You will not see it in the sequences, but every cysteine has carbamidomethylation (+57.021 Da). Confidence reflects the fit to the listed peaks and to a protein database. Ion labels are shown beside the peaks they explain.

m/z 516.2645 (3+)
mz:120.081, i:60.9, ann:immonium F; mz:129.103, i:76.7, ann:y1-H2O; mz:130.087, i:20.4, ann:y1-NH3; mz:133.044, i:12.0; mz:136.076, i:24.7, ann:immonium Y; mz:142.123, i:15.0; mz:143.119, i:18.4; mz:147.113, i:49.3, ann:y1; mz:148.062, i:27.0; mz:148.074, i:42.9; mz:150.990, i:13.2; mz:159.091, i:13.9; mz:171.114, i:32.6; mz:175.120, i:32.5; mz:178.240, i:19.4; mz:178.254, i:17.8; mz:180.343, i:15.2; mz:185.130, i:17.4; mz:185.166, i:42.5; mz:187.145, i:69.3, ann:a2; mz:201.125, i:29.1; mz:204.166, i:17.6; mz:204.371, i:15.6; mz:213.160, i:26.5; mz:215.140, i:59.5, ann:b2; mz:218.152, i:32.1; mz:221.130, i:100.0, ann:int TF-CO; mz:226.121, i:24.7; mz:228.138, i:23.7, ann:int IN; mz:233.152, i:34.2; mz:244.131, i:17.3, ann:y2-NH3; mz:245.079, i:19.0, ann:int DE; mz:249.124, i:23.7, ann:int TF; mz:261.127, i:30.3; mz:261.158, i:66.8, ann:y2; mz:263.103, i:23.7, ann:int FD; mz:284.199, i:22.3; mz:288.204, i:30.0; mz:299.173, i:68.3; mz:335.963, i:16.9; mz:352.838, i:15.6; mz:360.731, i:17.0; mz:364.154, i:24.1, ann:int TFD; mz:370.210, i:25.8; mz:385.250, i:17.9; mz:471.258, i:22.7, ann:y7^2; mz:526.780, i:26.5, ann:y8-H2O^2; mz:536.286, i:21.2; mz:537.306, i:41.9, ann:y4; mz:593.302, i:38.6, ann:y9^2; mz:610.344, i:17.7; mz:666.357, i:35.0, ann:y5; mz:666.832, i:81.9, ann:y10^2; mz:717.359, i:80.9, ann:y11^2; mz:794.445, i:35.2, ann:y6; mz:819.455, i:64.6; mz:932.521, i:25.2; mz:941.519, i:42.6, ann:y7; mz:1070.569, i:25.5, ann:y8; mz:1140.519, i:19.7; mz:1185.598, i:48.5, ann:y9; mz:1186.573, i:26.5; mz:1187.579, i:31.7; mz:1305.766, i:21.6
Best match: ITFDEFKEYINK
ID confidence: almost certain, 99%
Precursor mass error: +0.1 ppm
Order taken from the database: Y9-I10

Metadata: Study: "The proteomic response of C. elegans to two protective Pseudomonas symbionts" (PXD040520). Sample species: Caenorhabditis elegans. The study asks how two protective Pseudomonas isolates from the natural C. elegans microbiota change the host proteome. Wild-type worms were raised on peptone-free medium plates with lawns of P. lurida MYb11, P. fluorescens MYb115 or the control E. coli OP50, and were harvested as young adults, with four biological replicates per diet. The sample: material: whole body; genotype: wild type; treatment: Escherichia coli OP50 (control); time: 12 h post L4 (young adult); medium: peptone-free medium plates. Proteins were subjected to digestion with trypsin. Acquired on Orbitrap Fusion Lumos with HCD.